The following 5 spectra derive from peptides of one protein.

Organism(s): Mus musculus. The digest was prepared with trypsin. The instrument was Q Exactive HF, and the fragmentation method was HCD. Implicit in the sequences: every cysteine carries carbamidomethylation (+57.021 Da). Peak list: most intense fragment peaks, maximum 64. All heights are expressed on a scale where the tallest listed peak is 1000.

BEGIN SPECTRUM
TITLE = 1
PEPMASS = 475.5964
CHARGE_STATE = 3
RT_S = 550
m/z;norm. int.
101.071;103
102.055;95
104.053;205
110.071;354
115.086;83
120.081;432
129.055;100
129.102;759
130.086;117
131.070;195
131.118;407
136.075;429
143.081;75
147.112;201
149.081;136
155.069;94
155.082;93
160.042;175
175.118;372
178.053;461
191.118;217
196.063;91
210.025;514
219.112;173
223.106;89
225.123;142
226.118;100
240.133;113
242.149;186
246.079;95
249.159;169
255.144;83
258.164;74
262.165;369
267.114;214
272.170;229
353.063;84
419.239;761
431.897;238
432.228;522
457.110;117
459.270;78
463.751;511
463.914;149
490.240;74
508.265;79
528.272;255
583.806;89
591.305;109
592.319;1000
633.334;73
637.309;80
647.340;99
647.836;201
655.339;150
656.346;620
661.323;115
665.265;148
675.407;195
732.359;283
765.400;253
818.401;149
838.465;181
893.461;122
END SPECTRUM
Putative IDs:
  IQKEHRVDFPR - 99%
Peak identities: {"Imm-Q": 101.071, "Imm-E": 102.055, "Imm-H": 110.071, "Imm-F": 120.081, "y1": 175.118, "b2-NH3": 225.123, "b2": 242.149, "y2-NH3": 255.144, "y2": 272.170, "y3": 419.239, "y7(2+)": 463.751, "internal HRVD": 508.265, "y8(2+)": 528.272, "y9-NH3(2+)": 583.806, "y9(2+)": 592.319, "y5": 633.334, "y10-H2O(2+)": 647.340, "y10-NH3(2+)": 647.836, "y10(2+)": 656.346}

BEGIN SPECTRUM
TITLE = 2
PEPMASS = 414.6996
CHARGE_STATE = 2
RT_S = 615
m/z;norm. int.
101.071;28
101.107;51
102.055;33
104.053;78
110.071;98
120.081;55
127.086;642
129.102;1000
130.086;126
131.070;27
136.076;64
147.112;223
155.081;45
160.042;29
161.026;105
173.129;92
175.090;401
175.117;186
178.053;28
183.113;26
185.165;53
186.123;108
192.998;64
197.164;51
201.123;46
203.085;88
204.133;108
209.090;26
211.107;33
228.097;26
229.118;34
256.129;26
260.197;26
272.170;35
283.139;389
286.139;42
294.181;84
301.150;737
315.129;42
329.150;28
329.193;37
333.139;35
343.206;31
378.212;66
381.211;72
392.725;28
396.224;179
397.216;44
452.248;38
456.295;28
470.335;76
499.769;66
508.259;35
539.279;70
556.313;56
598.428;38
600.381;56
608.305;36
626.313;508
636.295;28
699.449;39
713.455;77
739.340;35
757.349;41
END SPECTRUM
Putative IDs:
  AMSSASFK - 99%
Peak identities: {"Imm-K": 101.107, "Imm-M": 104.053, "Imm-F": 120.081, "y1-H2O": 129.102, "y1-NH3": 130.086, "y1": 147.112, "a2": 175.090, "b2": 203.085, "y2": 294.181, "internal SSAS": 333.139, "y3": 381.211, "y4": 452.248, "y5": 539.279, "y6-H2O": 608.305, "y6": 626.313, "y7-H2O": 739.340, "y7": 757.349}

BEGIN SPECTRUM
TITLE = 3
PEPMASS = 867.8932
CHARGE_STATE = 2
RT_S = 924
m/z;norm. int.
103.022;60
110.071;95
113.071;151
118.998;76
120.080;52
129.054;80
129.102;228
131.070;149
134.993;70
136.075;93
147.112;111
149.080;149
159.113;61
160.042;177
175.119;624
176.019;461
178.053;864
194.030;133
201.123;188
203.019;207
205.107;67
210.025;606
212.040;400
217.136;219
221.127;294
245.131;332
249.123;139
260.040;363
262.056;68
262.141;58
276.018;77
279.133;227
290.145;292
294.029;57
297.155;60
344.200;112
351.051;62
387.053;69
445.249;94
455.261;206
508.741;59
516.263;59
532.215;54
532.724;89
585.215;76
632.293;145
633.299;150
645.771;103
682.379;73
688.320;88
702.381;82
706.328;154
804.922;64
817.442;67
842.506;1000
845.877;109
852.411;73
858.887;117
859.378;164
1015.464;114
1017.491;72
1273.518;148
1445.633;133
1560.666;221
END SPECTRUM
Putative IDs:
  MLVTPENEDRMEDR - 99%
Peak identities: {"y1": 175.119, "a2": 217.136, "b2": 245.131, "y2": 290.145, "b3": 344.200, "b4": 445.249, "y4-H2O": 532.215, "y8(2+)": 532.724, "internal PENED": 585.215, "y10(2+)": 645.771, "y5-H2O": 688.320, "y5": 706.328, "precursor-H2O(2+)": 858.887, "precursor-NH3(2+)": 859.378, "y10-NH3": 1273.518, "b12": 1445.633, "b13": 1560.666}

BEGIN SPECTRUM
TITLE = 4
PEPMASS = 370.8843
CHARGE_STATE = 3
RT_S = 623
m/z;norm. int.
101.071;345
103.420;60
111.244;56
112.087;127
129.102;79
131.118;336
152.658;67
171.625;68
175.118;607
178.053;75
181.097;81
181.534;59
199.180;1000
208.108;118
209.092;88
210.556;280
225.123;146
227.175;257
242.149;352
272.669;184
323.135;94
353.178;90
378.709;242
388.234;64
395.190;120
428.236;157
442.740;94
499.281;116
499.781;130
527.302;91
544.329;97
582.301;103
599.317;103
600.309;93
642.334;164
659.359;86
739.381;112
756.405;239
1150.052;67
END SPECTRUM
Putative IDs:
  ILQPDVNRR - 99%
Peak identities: {"Imm-Q": 101.071, "Imm-R-NH3": 112.087, "y1": 175.118, "a2": 199.180, "b2": 227.175, "internal LQ": 242.149, "y4(2+)": 272.669, "y6(2+)": 378.709, "y3-NH3": 428.236, "y7(2+)": 442.740, "y8(2+)": 499.281, "y8(2+) isotope": 499.781, "y4-NH3": 527.302, "y4": 544.329, "internal PDVNR": 582.301, "y5-NH3": 642.334, "y5": 659.359, "y6-NH3": 739.381, "y6": 756.405}

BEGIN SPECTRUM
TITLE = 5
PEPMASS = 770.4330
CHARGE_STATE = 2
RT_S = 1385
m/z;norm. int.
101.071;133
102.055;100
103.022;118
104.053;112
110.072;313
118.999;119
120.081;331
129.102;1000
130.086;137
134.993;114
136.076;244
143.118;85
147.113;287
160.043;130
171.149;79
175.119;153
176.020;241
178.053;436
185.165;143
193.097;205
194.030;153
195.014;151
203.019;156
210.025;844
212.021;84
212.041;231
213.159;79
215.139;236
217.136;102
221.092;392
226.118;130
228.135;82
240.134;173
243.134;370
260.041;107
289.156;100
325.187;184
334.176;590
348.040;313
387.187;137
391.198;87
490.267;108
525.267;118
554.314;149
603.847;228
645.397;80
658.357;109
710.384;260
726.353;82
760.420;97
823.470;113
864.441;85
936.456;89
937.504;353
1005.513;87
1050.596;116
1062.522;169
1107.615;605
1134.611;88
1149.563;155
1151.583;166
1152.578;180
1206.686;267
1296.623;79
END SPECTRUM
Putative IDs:
  GYIVGINLGKGSYAK - 99%
Peak identities: {"y1-H2O": 129.102, "y1-NH3": 130.086, "Imm-Y": 136.076, "y1": 147.113, "a2": 193.097, "b2": 221.092, "b3": 334.176, "b5": 490.267, "y5": 525.267, "y11(2+)": 554.314, "y12(2+)": 603.847, "y7": 710.384, "y8": 823.470, "y9": 937.504, "y10": 1050.596, "y11": 1107.615, "y12": 1206.686}
Another precursor seems to contribute: LEFSGGGMDATVQVK, charge 2, m/z 769.88; its peaks: b2 243.134, y6 645.397, y7 760.420, y11 1062.522, y12 1149.563, y13 1296.623

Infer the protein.
Testis-specific serine/threonine-protein kinase 2 (Tssk2, O54863).

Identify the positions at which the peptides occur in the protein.
GYIVGINLGKGSYAK (11-25), IQKEHRVDFPR (227-237), ILQPDVNRR (252-260), AMSSASFK (279-286), MLVTPENEDRMEDR (323-336).

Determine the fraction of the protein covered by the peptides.
Of 358 residues, they cover 57 (16%).